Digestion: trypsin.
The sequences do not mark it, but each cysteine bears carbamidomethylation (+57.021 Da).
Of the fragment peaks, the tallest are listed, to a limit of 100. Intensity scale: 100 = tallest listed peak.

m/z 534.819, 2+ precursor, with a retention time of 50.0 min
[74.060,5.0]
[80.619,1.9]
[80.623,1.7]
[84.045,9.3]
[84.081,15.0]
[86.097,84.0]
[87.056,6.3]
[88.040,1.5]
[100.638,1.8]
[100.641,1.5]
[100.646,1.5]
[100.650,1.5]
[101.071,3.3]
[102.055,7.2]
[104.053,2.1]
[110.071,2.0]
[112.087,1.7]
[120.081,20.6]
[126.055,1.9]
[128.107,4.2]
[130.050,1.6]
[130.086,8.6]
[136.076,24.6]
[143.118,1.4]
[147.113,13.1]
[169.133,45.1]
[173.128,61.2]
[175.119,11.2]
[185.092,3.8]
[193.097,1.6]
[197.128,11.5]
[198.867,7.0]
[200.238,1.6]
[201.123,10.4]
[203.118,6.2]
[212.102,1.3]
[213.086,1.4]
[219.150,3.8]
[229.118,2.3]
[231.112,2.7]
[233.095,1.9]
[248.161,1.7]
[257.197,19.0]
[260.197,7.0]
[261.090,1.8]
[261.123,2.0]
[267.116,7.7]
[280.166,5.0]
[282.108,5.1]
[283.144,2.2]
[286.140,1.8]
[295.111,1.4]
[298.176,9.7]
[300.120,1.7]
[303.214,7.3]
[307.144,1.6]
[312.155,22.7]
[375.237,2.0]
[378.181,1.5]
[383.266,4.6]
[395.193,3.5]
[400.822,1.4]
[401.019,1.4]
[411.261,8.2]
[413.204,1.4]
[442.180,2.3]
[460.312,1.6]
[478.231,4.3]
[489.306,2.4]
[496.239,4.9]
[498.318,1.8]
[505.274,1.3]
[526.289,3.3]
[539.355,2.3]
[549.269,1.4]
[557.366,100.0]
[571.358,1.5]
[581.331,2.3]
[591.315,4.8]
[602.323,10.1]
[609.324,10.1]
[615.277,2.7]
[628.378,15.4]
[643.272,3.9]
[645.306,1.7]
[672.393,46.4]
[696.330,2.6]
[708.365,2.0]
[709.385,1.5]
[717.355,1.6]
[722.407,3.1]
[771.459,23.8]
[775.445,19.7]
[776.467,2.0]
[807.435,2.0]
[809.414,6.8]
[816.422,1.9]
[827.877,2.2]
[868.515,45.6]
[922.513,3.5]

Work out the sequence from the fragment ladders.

The precursor ion at m/z 534.819 carries charge 2+, so its neutral mass is 1067.623 Da.

We read the y series from the C-terminus, starting from water plus a proton (19.018):
y1 147.113: +128.095 = K
y2 260.197: +113.084 = L/I
y4 460.312: +200.115 = a mass that would fit L/I + S, or T + V
y5 557.366: +97.054 = P
y6 672.393: +115.027 = D
y7 771.459: +99.066 = V
y8 868.515: +97.056 = P
Subtract the last y ion from the whole peptide (MH+): 200.12 = a mass that would fit L/I + S, or T + V

Beginning at a proton (1.007), read the b ions from the N-terminus:
b2 201.123: +200.116 = a mass that would fit L/I + S, or T + V
b3 298.176: +97.053 = P
b 609.324: +311.148 = residues not identified by this step

Partial sequence: [gap 200.116]PVDP[gap 200.115]LK. Any L could be I.

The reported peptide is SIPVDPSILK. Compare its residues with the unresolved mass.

Gap 200.116 -> SI (200.116)
Gap 200.115 -> SI (200.116)
Calculated mass 1067.623 Da; observed 1067.623 Da.

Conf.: 99%
Peak identities: 84.081 imm K-NH3, 86.097 imm L/I, 88.040 imm D, 130.086 y1-NH3, 147.113 y1, 169.133 internal PV-CO, 173.128 a2, 185.092 internal PS, 197.128 internal PV, 201.123 b2, 213.086 internal DP, 260.197 y2, 280.166 b3-H2O, 282.108 internal DPS-H2O, 298.176 b3, 300.120 internal DPS, 312.155 internal PVD, 411.261 internal PSIL, 413.204 internal DPSI, 460.312 y4, 496.239 internal PVDPS, 539.355 y5-H2O, 557.366 y5, 581.331 a6, 591.315 b6-H2O, 609.324 b6, 672.393 y6, 771.459 y7, 868.515 y8